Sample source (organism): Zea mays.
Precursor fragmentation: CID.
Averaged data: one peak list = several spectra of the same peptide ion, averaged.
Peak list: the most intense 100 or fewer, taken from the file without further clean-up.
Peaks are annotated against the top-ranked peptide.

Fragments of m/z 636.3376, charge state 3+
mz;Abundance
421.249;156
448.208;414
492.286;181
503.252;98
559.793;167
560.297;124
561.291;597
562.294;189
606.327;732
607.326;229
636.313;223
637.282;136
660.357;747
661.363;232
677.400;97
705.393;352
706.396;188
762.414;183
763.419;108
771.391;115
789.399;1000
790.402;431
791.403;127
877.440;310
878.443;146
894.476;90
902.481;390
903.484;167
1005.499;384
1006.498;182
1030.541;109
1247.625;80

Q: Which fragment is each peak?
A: 448.208 y4, 561.291 y5 +I, 660.357 y6 +V, 789.399 y7 +E, 902.481 y8 +L, 1030.541 y9 +Q, 421.249 b4, 492.286 b5 +A, 606.327 b6 +N, 705.393 b7 +V, 762.414 b8 +G, 877.440 b9 +D, 1005.499 b10 +Q, 503.252 b10^2, 559.793 b11^2 +L, 1247.625 b12 +E, 771.391 y7-H2O, 677.400 a7, 560.297 b11^2+i, 562.294 y5+i, 607.326 b6+i, 661.363 y6+i, 706.396 b7+i, 763.419 b8+i, 790.402 y7+i, 791.403 y7+2i, 878.443 b9+i, 903.484 y8+i, 1006.498 b10+i

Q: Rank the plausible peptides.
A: HAIVANVGDQLEVITN[Deamidated]GR - very high, 99%

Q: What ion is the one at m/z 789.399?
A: mz=789.399; ion=y7; description=the last 7 residues (EVITNGR), charge 1+

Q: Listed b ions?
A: b4, b5, b6, b7, b8, b9, b10, b11 and b12.

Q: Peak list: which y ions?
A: y4, y5, y6, y7, y8 and y9.